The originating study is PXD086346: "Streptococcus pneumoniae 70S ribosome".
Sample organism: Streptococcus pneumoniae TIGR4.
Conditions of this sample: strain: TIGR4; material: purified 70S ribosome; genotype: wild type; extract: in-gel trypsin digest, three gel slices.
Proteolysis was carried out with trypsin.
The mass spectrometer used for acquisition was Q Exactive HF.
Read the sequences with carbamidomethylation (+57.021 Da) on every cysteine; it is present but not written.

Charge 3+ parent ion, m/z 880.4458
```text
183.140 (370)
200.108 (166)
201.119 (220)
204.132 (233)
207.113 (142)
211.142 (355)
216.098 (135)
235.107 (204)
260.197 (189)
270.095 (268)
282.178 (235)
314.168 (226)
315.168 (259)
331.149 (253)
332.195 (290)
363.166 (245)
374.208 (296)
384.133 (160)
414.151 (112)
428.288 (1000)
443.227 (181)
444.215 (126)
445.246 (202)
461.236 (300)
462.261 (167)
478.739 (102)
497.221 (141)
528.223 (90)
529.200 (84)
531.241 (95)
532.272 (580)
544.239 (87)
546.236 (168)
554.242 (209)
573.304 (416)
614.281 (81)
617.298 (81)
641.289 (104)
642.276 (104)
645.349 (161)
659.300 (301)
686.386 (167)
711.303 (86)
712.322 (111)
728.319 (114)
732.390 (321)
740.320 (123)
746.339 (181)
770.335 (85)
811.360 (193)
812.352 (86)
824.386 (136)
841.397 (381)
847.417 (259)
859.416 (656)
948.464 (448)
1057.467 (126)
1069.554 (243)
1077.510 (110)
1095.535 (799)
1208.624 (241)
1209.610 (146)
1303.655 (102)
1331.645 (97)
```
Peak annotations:
y2: 204.132
y3: 332.195
y4: 461.236
y5: 532.272
y7: 732.390
y8: 847.417
y9: 948.464
y10: 1095.535
y11: 1208.624
b5: 531.241
b7: 746.339
b8: 859.416
b10: 1069.554
b12: 1303.655
y3-NH3: 315.168
y4-H2O: 443.227
y4-NH3: 444.215
b6-H2O: 614.281
b7-H2O: 728.319
int(YA-CO): 207.113
int(SQ): 216.098
int(YA): 235.107
int(YAQ): 363.166
int(PIY): 374.208
int(PIYA): 445.246
int(PIYAQ): 573.304
int(PIYAQI): 686.386
Peptide call: TVSQDTNIPIYAQIFTDSIAEQGK
Match probability: 99%
Not ruled out: none found
Modifications: none; Theoretical neutral mass: 2638.3126 Da; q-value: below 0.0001; Observed mass: 2638.316 Da; Order taken from the database: T1-D5, T6-N7, P9-I10, Y11-A12, S18-I19, G23-K24